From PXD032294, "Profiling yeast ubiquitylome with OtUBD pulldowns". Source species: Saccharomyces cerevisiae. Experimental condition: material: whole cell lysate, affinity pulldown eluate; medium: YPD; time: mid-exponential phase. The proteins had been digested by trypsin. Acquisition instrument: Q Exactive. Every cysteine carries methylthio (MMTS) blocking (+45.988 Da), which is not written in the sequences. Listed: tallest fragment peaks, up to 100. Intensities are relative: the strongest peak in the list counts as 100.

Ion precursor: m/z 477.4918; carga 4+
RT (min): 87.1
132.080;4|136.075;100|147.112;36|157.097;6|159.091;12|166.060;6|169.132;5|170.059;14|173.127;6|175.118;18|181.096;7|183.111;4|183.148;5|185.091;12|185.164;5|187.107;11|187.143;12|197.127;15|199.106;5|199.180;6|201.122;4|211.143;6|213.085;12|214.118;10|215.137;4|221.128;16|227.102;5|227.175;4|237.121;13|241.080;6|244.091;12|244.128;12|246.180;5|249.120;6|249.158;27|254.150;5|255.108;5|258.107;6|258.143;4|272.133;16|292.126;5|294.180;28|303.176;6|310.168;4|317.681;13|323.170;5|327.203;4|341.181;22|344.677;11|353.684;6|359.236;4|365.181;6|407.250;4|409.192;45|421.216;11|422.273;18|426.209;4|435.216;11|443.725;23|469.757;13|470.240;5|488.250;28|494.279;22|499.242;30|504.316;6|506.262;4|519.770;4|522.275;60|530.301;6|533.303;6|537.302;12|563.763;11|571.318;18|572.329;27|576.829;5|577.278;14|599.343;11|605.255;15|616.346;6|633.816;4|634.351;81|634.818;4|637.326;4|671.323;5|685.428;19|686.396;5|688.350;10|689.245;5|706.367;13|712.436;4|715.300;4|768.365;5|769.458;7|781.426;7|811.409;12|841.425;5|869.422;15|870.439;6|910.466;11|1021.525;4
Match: DRHLPSYQEFPDKFK [0.99]
Chemical formula: C88H127N23O25
Theoretical neutral mass: 1905.9373 Da
Backbone bonds with an ion: 13 of 14
Source protein: Uncharacterized protein YMR315W (YMR315W, Q04869)
Order not shown by the fragments: D1-R2
Fragment annotation:
136.075: imm. Y
147.112: y1+
157.097: int. PS-CO
183.148: int. LP-CO
185.091: int. PS
211.143: int. LP
213.085: int. PD
244.128: int. DK
255.108: b2-NH3+
258.107: int. QE
272.133: b2+
292.126: int. YQ
294.180: y2+
310.168: b5++
317.681: y5++
341.181: int. PDK
344.677: b6-H2O++
353.684: b6++
407.250: int. RHL
409.192: b3+
422.273: y3+
426.209: b7-H2O++
435.216: b7++
488.250: int. FPDK
494.279: a4+
499.242: b8++
519.770: y8++
522.275: b4+
537.302: y4+
563.763: b9++
605.255: int. PSYQE
616.346: y5-H2O+
634.351: y5+
688.350: b6-H2O+
706.367: b6+
781.426: y6+
841.425: a7+
869.422: b7+
910.466: y7+